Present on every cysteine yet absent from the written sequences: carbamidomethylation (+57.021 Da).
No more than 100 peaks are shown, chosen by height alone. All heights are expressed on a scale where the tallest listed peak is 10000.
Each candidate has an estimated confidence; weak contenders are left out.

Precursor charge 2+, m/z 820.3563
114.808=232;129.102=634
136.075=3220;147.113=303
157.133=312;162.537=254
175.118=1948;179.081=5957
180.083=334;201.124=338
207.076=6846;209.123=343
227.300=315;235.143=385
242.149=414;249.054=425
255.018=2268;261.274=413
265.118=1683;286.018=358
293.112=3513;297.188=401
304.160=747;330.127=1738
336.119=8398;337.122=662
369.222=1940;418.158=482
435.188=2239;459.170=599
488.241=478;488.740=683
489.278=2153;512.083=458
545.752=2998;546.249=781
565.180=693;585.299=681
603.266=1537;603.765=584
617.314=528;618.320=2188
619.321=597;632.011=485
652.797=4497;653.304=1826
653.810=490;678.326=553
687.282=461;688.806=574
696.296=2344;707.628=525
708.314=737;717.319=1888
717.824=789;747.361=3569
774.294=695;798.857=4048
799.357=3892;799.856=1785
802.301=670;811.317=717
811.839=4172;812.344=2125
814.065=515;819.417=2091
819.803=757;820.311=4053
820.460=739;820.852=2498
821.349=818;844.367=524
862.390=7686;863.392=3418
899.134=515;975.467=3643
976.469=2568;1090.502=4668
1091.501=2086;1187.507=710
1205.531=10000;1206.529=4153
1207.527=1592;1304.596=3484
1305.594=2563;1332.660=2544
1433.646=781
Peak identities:
m/z 1205.531: y10
m/z 336.119: b2
m/z 862.390: y7
m/z 207.076: b1
m/z 179.081: a1
m/z 1090.502: y9
m/z 652.797: y11 2+
m/z 811.839: p-NH3 2+
m/z 1206.529: y10 isotope
m/z 975.467: y8
m/z 747.361: y6
m/z 1304.596: y11
m/z 863.392: y7 isotope
m/z 136.075: immonium Y
m/z 545.752: y9 2+
m/z 976.469: y8 isotope
m/z 1305.594: y11 isotope
m/z 435.188: b3
m/z 618.320: y5
m/z 489.278: y4
m/z 812.344: p-NH3 2+ isotope
m/z 1091.501: y9 isotope
m/z 175.118: y1
m/z 717.319: y12 2+
m/z 653.304: y11 2+ isotope
m/z 330.127: internal VDD
m/z 1207.527: y10 2nd isotope
m/z 603.266: y10 2+
m/z 717.824: y12 2+ isotope
m/z 546.249: y9 2+ isotope
m/z 1433.646: y12
m/z 304.160: y2
m/z 708.314: y12-H2O 2+
m/z 1187.507: y10-H2O
m/z 337.122: b2 isotope
m/z 459.170: internal EVDD
m/z 619.321: y5 isotope
m/z 603.765: y10 2+ isotope
m/z 653.810: y11 2+ 2nd isotope
m/z 488.241: y8 2+
m/z 180.083: a1 isotope
Best match: (carb)-YEVDDIDEEGKER (confidence 0.99)
Modifications: carbamylation on the N-terminus
Matched intensity: 69%
Backbone bonds with an ion: 11 of 12
From protein: SAGA-associated factor 29 (SGF29, Q96ES7)
Location: 190-202
Species: Homo sapiens
Stretches of unproven order: G10-K11

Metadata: Taxon: Homo sapiens. For digestion, trypsin was used. Fragmentation mode: HCD.